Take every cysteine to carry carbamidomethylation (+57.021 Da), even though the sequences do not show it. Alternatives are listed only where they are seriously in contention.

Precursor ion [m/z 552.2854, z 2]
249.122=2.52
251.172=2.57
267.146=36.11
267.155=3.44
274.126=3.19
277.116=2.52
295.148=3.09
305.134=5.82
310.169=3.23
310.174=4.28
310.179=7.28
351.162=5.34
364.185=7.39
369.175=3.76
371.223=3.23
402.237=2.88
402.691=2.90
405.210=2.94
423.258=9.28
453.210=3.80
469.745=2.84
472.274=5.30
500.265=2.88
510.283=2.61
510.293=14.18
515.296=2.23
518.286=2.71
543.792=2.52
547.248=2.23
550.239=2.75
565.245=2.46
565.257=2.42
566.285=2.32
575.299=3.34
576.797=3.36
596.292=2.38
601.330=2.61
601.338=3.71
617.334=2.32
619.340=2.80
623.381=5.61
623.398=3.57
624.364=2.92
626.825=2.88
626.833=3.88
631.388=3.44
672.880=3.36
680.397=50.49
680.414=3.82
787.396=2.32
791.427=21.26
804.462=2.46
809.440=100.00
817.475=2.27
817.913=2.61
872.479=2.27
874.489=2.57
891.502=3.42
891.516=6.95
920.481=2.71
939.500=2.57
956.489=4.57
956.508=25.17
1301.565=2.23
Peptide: FFEGISLYK
Est. probability: 90%
Theoretical neutral mass: 1102.5699 Da
Share of listed intensity explained: 64%
Backbone bonds with an ion: 7 of 8
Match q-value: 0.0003
From protein: Tetratricopeptide repeat protein (NEF87_004034, A0ABY6HYW2)
Location: 296-304
Organism: Candidatus Lokiarchaeum
Order not shown by the fragments: Y8-K9
Ions assigned: {"y2": 310.174, "y3": 423.258, "y4": 510.293, "y5": 623.381, "y6": 680.397, "y7": 809.440, "y8": 956.508, "b2": 295.148, "y7-H2O": 791.427, "y8-NH3": 939.500, "y8-H2O++": 469.745, "a2": 267.146, "FE-CO internal": 249.122, "FE internal": 277.116, "SLY internal": 364.185}

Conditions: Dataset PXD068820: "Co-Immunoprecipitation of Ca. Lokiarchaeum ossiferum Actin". The sample was taken from Candidatus Lokiarchaeum ossiferum. The sample: material: formaldehyde-crosslinked cell lysate; treatment: anti-Lokiactin antibody pull-down; extract: immunoprecipitation, on-bead digest. The proteins underwent trypsin digestion. MS used: timsTOF HT.